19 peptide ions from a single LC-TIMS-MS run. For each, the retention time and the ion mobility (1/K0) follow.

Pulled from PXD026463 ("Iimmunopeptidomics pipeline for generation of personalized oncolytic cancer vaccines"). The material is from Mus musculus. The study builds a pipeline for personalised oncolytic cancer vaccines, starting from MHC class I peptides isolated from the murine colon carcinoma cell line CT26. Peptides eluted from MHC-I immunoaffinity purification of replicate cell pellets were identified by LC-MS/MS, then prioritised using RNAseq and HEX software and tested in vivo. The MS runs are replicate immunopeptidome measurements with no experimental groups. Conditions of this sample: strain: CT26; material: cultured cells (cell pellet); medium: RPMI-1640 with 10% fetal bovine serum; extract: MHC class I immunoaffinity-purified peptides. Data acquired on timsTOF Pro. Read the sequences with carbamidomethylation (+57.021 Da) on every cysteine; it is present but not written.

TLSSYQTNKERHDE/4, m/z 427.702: 8.5 min, 1/K0 0.763
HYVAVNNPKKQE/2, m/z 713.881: 3.9 min, 1/K0 1.042
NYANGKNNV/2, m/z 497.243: 4.0 min, 1/K0 0.820
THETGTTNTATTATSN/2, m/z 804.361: 9.2 min, 1/K0 1.058
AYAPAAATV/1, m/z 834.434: 10.8 min, 1/K0 1.067
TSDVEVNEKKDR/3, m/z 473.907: 3.3 min, 1/K0 0.794
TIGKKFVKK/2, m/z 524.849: 3.3 min, 1/K0 0.906
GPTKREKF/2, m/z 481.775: 9.5 min, 1/K0 0.839
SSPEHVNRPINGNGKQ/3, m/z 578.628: 3.8 min, 1/K0 0.805
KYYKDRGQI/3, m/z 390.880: 9.1 min, 1/K0 0.725
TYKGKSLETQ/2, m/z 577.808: 3.9 min, 1/K0 0.912
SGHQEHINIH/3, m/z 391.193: 4.0 min, 1/K0 0.756
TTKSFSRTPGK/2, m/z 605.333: 3.3 min, 1/K0 0.938
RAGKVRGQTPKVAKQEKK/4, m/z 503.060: 1.4 min, 1/K0 0.873
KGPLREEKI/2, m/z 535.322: 9.6 min, 1/K0 0.880
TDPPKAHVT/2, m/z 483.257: 8.8 min, 1/K0 0.847
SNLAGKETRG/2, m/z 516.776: 1.3 min, 1/K0 0.889
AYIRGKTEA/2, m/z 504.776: 4.5 min, 1/K0 0.888
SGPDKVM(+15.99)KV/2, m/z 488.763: 6.4 min, 1/K0 0.821